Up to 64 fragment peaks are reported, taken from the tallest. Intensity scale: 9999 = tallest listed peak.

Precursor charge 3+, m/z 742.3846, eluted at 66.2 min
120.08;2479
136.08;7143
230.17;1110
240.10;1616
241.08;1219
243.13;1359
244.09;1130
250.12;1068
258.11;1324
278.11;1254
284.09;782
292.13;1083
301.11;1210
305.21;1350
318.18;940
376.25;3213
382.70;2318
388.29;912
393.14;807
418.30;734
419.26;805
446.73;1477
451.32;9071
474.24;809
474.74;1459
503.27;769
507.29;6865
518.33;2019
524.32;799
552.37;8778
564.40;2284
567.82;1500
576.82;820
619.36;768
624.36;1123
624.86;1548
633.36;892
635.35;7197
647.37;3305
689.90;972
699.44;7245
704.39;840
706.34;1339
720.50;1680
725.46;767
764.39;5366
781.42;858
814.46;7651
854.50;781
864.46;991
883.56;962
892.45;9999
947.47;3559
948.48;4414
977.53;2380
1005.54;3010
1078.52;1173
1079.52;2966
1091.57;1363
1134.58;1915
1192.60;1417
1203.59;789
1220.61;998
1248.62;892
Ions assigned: 451.32 -> y1 | 552.37 -> y2 | 699.44 -> y3 | 814.46 -> y4 | 977.53 -> y5 | 1091.57 -> y6 | 1220.61 -> y7 | 376.25 -> b1 | 507.29 -> b2 | 635.35 -> b3 | 764.39 -> b4 | 892.45 -> b5 | 1005.54 -> b6 | 1134.58 -> b7 | 1248.62 -> b8 | 1203.59 -> y7-17 | 864.46 -> a5 | 240.10 -> internal QE-18 | 243.13 -> internal LE | 244.09 -> internal EN | 250.12 -> internal NY-28 | 258.11 -> internal QE | 278.11 -> internal NY | 393.14 -> internal NYD | 120.08 -> imm(F) | 136.08 -> imm(Y) | 305.21 -> tag ion
Best match: [+304.2071]-AMQEQLENYDFTK[+304.2071]
How sure: secure
Modified residues: a TMTpro tag on the N-terminus and a TMTpro tag on K13; Elemental formula: C86[13C]14H155N19[15N]4O31S; Monoisotopic mass: 2224.1331 Da; Matched intensity: 65%; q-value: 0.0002; Source protein: EH domain-containing protein 4 (Ehd4, Q9EQP2); Protein positions: 361-373; Organism: Mus musculus; Observed mass: 2224.132 Da; Residues whose order the peaks leave open: none

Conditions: The sample material stems from Mus musculus. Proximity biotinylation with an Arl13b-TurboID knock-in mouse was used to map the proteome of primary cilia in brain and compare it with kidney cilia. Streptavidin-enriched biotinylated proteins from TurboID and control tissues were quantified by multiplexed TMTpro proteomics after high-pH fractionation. The sample: extract: streptavidin-enriched biotinylated proteins; fraction: fraction 6. Enzyme: trypsin. Fragmentation used: HCD.